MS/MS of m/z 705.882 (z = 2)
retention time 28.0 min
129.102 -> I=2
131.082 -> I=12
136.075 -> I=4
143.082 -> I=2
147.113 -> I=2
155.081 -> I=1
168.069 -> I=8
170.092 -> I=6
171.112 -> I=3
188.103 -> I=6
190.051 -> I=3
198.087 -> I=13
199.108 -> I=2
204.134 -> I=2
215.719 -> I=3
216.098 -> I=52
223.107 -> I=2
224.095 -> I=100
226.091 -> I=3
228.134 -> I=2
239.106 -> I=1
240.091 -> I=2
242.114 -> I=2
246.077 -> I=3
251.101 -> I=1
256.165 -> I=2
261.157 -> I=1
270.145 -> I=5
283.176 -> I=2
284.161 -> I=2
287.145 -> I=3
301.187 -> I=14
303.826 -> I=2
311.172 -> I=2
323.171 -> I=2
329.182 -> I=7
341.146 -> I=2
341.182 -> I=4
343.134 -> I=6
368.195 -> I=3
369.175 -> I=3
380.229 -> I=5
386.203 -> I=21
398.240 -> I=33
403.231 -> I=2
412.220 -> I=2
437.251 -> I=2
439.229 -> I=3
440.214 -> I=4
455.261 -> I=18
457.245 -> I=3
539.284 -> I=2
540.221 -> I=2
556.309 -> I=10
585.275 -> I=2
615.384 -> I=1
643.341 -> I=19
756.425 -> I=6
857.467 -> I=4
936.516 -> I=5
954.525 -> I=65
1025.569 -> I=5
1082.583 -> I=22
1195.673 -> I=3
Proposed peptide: [+57.0215]-TGIGAPTISTGPPGK
Reliability: 50%
Close rivals: none of these (50%)
Observed mass: 1409.749 Da
Assignments: 129.102 [y1-H2O], 131.082 [a1], 147.113 [y1], 155.081 [GP internal], 171.112 [GI internal], 188.103 [a2], 198.087 [b2-H2O], 199.108 [PT internal], 204.134 [y2], 216.098 [b2], 228.134 [GIG internal], 270.145 [APT internal], 283.176 [y3-H2O], 284.161 [y3-NH3], 301.187 [y3], 311.172 [b3-H2O], 329.182 [b3], 368.195 [b4-H2O], 380.229 [y4-H2O], 386.203 [b4], 398.240 [y4], 439.229 [b5-H2O], 455.261 [y5], 457.245 [b5], 539.284 [y6-NH3], 556.309 [y6], 643.341 [y7], 756.425 [y8], 857.467 [y9], 936.516 [y10-H2O], 954.525 [y10], 1025.569 [y11], 1082.583 [y12], 1195.673 [y13]

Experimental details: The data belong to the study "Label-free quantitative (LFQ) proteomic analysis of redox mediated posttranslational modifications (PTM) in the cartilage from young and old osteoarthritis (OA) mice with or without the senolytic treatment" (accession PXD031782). Taxon: Mus musculus. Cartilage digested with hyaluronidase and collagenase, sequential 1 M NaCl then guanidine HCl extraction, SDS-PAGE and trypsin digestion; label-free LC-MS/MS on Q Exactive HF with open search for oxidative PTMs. The sample: strain: C57BL/6; material: knee joint cartilage; health: osteoarthritis (anterior cruciate ligament transection). Cleaved with trypsin. The measurements were made on Q Exactive HF.